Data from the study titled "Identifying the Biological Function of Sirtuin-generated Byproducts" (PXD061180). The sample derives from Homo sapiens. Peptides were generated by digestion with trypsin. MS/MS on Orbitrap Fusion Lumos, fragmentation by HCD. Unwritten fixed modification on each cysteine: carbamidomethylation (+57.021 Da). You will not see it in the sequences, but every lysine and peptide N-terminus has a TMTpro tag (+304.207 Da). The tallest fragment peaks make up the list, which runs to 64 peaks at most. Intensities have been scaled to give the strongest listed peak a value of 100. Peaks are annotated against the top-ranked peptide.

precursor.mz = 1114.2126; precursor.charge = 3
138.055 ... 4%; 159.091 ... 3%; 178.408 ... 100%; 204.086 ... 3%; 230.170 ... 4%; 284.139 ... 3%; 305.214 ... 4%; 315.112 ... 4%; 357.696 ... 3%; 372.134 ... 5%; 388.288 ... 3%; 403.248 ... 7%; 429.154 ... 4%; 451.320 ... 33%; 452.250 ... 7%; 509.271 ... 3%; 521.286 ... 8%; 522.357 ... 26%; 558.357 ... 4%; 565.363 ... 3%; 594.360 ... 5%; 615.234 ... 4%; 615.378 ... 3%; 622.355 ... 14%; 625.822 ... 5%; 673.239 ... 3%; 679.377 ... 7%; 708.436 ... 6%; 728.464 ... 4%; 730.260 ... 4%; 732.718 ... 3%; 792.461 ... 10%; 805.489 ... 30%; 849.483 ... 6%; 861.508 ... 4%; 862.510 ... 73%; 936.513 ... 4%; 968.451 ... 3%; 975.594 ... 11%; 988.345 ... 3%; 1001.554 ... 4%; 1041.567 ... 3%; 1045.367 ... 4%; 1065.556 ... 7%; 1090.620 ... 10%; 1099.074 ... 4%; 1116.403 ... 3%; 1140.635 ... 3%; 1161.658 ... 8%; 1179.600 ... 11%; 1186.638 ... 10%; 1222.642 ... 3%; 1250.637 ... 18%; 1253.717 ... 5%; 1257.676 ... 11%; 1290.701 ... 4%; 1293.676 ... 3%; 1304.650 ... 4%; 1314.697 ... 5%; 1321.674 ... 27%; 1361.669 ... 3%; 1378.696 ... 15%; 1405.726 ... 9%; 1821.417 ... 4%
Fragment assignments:
| m/z | ion |
|---|---|
| 862.510 | y5 |
| 451.320 | y1 |
| 805.489 | y4 |
| 1321.674 | b11 |
| 522.357 | y2 |
| 1250.637 | b10 |
| 1378.696 | b12 |
| 622.355 | b3 |
| 1179.600 | b9 |
| 975.594 | y6 |
| 1257.676 | b11-CH4SO |
| 1090.620 | y7 |
| 792.461 | b5 |
| 1186.638 | b10-CH4SO |
| 1405.726 | y10 |
| 1161.658 | y8 |
| 452.250 | b1 |
| 1065.556 | b8 |
| 679.377 | b4 |
| 403.248 | y4++ |
| 849.483 | b6 |
| 708.436 | y3 |
| 372.134 | int PCN |
| 1314.697 | b12-CH4SO |
| 594.360 | a3 |
| 936.513 | b7 |
| 315.112 | int GPC |
| 558.357 | b3-CH4SO |
| 429.154 | int GPCN |
| 728.464 | b5-CH4SO |
| 1304.650 | b11-NH3 |
| 1001.554 | b8-CH4SO |
| 305.214 | whole tag |
| 1290.701 | y9 |
| 159.091 | immonium W |
| 284.139 | int PW |
| 1222.642 | a10 |
| 673.239 | int PCNWD |
| 1361.669 | b12-NH3 |
| 509.271 | b2 |
| 1293.676 | a11 |
| 615.378 | b4-CH4SO |
Peptide: M[Oxidation]GIGLGSENAAGPCNWDEADIGPWAK
Match confidence: 99%
Modifications: oxidation on M1
Chemical formula: C133[13C]14H224N34[15N]4O46S2
Intensity explained: 71%
Backbone bonds with an ion: 22 of 25
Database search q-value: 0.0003
Source protein: Melanoma-associated antigen D2 (MAGED2, Q9UNF1)
Position in protein: 503-528